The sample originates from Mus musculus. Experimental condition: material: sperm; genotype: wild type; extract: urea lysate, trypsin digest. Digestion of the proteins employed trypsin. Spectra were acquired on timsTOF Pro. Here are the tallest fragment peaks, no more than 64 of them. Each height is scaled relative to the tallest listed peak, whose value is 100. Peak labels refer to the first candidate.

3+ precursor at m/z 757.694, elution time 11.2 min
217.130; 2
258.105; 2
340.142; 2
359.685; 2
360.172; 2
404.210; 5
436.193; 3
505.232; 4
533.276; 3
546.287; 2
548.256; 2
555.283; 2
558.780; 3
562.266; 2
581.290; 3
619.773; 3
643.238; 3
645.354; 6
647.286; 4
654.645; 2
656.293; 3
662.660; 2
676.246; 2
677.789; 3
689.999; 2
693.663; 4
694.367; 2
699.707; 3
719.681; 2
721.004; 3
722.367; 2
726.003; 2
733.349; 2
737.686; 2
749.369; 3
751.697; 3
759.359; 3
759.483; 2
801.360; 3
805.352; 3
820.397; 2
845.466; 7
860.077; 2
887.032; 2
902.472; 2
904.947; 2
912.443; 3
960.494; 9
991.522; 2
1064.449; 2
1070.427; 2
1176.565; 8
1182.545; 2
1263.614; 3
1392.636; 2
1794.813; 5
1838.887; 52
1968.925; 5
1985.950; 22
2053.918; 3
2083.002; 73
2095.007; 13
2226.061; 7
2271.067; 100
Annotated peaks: 404.210 (y4), 645.354 (y6 +LQ), 845.466 (y8 +SL), 960.494 (y9 +D), 1176.565 (y11 +SE), 1263.614 (y12 +S), 1838.887 (y18), 1985.950 (y19 +F), 2083.002 (y20 +P), 548.256 (b10++), 1182.545 (b11 +S), 656.293 (b12++ +E), 2053.918 (b19), 1968.925 (y19-NH3), 647.286 (b12-H2O++), 805.352 (b15-NH3++), 751.697 (p-H2O+++), 2271.067 (p)
Assignment: (cam)-MPFPVNHGASSEDSLLQDAAK
Estimated probability: 80%
Not ruled out: something unlisted 20%